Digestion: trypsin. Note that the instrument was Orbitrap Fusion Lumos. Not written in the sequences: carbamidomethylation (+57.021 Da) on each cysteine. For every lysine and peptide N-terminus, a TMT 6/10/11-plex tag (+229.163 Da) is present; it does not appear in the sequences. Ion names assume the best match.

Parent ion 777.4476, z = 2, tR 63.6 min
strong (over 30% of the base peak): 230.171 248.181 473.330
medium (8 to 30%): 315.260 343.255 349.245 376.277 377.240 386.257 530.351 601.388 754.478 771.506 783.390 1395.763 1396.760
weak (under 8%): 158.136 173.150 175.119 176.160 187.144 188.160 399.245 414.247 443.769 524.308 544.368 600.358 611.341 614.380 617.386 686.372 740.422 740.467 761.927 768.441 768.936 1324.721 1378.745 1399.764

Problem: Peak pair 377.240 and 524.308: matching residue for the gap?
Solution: For a gap of 147.068, the match is phenylalanine (F), with residue mass 147.068.

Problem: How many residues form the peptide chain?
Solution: Its length is 10 residues.

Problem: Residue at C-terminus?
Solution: Lysine [K].

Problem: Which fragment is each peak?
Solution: 230.171 whole tag, 349.245 a1, 376.277 y1, 377.240 b1, 386.257 y5²⁺, 443.769 y6²⁺, 473.330 y2, 524.308 b2, 544.368 y3, 601.388 y4, 611.341 b3, 754.478 y5-NH3, 768.441 parent-H2O²⁺, 768.936 parent-NH3²⁺, 771.506 y5, 783.390 b5

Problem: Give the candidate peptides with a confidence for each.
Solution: FFSGDR[+14.0157]GAPK (prob. 90%)

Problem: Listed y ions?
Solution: y1, y2, y3, y4, y5 and y6.

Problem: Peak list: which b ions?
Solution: b1, b2, b3 and b5.

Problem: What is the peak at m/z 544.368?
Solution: m/z 544.368 = y3; the last 3 residues (APK), charge 1+.